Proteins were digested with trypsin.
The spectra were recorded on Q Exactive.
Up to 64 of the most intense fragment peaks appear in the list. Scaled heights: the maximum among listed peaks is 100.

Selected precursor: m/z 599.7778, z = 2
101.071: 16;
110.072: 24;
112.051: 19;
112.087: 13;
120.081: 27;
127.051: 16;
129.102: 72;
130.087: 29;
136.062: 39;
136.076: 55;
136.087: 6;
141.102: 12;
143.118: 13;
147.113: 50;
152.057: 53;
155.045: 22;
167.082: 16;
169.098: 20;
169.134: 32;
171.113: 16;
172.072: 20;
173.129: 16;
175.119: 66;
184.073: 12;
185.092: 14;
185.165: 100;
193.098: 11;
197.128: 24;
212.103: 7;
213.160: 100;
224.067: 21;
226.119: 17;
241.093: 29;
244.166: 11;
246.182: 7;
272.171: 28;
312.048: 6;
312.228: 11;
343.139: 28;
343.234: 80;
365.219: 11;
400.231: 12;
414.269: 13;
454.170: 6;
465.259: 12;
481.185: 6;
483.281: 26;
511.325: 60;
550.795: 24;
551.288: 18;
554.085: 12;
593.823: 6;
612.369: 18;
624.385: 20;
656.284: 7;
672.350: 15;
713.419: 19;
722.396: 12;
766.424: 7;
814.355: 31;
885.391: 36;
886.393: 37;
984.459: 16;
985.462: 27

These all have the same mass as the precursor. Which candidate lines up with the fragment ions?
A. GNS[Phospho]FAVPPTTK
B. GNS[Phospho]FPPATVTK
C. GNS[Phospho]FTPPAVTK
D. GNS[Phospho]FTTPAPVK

Candidate D, GNS[Phospho]FTTPAPVK. A count of matched b and y ions gives 3 for A, 3 for B, 4 for C and 8 for D.

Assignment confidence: high, 99%
Peak assignments: [(120.081, "imm F"), (129.102, "y1-H2O"), (130.087, "y1-NH3"), (147.113, "y1"), (155.045, "b2-NH3"), (172.072, "b2"), (241.093, "b3-H3PO4"), (246.182, "y2"), (343.234, "y3"), (365.219, "internal-PAPV"), (414.269, "y4"), (465.259, "y9-H3PO4^2"), (511.325, "y5"), (550.795, "prec-H3PO4^2"), (612.369, "y6"), (713.419, "y7")]